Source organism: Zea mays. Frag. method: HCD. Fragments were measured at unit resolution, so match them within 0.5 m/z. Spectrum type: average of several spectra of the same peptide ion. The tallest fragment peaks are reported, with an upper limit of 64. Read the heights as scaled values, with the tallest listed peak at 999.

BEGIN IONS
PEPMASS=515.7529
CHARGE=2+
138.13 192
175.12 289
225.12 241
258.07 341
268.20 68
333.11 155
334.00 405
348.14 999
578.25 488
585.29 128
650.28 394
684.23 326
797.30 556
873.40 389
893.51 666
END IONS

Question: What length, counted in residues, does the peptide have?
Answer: 9 residues in total.

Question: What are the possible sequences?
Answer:
1) HLSDMVNSK, probability 95%

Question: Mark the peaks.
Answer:
m/z 348.14: y3
m/z 893.51: y8
m/z 797.30: b7
m/z 578.25: y5
m/z 333.11: b6-H2O^2+

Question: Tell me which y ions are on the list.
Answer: y3, y5 and y8.

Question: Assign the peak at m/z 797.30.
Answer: What appears at m/z 797.30 is b7, namely the first 7 residues (HLSDMVN), charge 1+.

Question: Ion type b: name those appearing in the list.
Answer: b7.